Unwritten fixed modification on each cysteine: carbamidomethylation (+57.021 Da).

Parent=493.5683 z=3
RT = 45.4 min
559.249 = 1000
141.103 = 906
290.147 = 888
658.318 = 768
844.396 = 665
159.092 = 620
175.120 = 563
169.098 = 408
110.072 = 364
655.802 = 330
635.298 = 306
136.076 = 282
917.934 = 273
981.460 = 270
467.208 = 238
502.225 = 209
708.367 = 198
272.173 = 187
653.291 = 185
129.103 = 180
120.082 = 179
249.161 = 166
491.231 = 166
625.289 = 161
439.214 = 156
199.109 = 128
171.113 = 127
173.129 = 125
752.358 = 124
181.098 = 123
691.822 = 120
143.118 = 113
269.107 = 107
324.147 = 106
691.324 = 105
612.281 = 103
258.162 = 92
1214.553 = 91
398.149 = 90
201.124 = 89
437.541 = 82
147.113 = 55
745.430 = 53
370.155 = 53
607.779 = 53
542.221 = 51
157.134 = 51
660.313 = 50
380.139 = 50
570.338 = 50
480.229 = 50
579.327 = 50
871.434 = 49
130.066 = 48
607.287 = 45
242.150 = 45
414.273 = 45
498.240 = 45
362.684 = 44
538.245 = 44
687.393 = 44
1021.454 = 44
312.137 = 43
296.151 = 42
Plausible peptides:
* PAPTMHWVGPDDR, probability 99%
Modified residues: none
Precursor error: +3.9 ppm
Explained intensity: 73%
Bond coverage: 9 of 12
Protein: Leucine-rich repeat and fibronectin type-III domain-containing protein 4 (LRFN4, Q6PJG9)
Residues: 308-320
Taxon: Homo sapiens
Precursor neutral mass: 1477.683 Da
Residues whose order the peaks leave open: P3-M5, P10-D11
Identified fragments: 110.072 [immonium H]; 141.103 [a2]; 159.092 [immonium W]; 169.098 [b2]; 171.113 [internal PT-28]; 175.120 [y1]; 181.098 [internal PT-18]; 199.109 [internal PT]; 269.107 [internal MH]; 290.147 [y2]; 296.151 [internal HW-28]; 324.147 [internal HW]; 370.155 [internal TMH]; 437.541 [y11^3]; 467.208 [internal PTMH]; 480.229 [b5-18]; 491.231 [y8^2]; 498.240 [b5]; 502.225 [y4]; 542.221 [y5-17]; 559.249 [y5]; 635.298 [b6]; 653.291 [internal PTMHW]; 655.802 [y11^2]; 658.318 [y6]; 691.324 [y12^2]; 691.822 [y12^2 13C]; 752.358 [internal PTMHWV]; 844.396 [y7]; 981.460 [y8]

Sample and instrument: The sample under study is from Homo sapiens. Frag. method: HCD.